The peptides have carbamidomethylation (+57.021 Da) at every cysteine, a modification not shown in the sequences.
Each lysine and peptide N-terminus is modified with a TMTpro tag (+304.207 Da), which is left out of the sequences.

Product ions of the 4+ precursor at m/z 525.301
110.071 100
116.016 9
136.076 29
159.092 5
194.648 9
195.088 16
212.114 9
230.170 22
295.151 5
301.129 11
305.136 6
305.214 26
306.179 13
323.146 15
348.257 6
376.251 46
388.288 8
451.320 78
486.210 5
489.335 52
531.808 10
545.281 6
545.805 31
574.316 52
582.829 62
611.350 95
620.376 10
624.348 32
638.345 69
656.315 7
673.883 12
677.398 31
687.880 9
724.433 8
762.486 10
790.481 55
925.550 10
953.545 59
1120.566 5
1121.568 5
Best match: ALMGLYHGQVLCK
Confidence: firm
Alternative assignments: none in contention
Molecular formula: C82[13C]14H158N20[15N]4O23S2
Explained intensity: 80%
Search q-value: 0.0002
Protein: Trifunctional enzyme subunit alpha, mitochondrial (HADHA, P40939)
Residues: 338-350
Taxon: Homo sapiens
Peak labels: 451.320 -> y1, 611.350 -> y2, 306.179 -> y2++, 724.433 -> y3, 376.251 -> b1, 489.335 -> b2, 620.376 -> b3, 677.398 -> b4, 790.481 -> b5, 953.545 -> b6, 545.805 -> b7++, 574.316 -> b8++, 638.345 -> b9++, 687.880 -> b10++, 348.257 -> a1, 762.486 -> a5, 925.550 -> a6, 195.088 -> int. HG, 301.129 -> int. YH, 323.146 -> int. HGQ, 486.210 -> int. YHGQ, 110.071 -> immonium H, 136.076 -> immonium Y, 305.214 -> tag ion

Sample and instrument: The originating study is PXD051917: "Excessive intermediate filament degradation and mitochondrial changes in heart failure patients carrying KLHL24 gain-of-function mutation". Organism of origin: Homo sapiens. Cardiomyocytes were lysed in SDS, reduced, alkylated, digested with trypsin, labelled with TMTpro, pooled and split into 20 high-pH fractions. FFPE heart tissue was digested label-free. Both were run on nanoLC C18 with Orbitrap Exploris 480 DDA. Protein cleavage by trypsin. Fragmentation was carried out by HCD, with Orbitrap Exploris 480 as the instrument.